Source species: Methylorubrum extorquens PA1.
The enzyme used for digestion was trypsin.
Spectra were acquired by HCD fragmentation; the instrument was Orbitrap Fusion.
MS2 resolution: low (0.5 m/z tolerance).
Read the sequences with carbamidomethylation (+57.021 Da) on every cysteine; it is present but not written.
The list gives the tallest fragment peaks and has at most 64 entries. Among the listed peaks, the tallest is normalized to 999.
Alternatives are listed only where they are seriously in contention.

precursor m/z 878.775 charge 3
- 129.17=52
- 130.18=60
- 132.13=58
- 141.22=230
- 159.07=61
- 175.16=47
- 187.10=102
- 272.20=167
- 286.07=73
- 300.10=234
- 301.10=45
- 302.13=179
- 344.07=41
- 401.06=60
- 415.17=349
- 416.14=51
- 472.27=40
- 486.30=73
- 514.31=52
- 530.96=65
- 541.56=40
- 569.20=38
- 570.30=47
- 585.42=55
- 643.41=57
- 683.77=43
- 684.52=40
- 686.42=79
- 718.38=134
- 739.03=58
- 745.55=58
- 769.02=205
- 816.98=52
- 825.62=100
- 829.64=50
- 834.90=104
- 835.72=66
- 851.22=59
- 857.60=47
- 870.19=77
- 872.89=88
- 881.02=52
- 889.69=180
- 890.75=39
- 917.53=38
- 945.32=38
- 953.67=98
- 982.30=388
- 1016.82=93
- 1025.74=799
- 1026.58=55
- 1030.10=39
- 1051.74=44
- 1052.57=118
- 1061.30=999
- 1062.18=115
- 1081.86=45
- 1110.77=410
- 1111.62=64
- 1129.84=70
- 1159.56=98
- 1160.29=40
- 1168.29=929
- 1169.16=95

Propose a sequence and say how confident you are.
LWDVASGQQITGQQYGTDVANARR, probability 0.99

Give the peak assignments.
[(175.16, "y1"), (686.42, "y6"), (718.38, "y13^2"), (769.02, "y14^2"), (825.62, "y15^2"), (889.69, "y16^2"), (953.67, "y17^2"), (982.30, "y18^2"), (1025.74, "y19^2"), (1061.30, "y20^2"), (1110.77, "y21^2"), (1168.29, "y22^2"), (300.10, "b2"), (415.17, "b3"), (514.31, "b4"), (585.42, "b5"), (917.53, "b17^2"), (570.30, "y5-17"), (272.20, "a2"), (1016.82, "y19-18^2 or y19-17^2"), (1159.56, "y22-17^2 or y22-18^2"), (872.89, "precursor-18^3"), (159.07, "W immonium"), (416.14, "b3 iso1")]

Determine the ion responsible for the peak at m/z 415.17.
The m/z 415.17 peak is b3, meaning the first 3 residues (LWD), charge 1+.

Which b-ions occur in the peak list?
b2, b3, b4, b5 and b17.

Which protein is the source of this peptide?
Tol-Pal system protein TolB (tolB, A0AAX3WHL1), residues 129 to 152.

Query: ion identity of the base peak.
Assignment for m/z 1061.30: y20^2, i.e. the last 20 residues (ASGQQITGQQYGTDVANARR), charge 2+.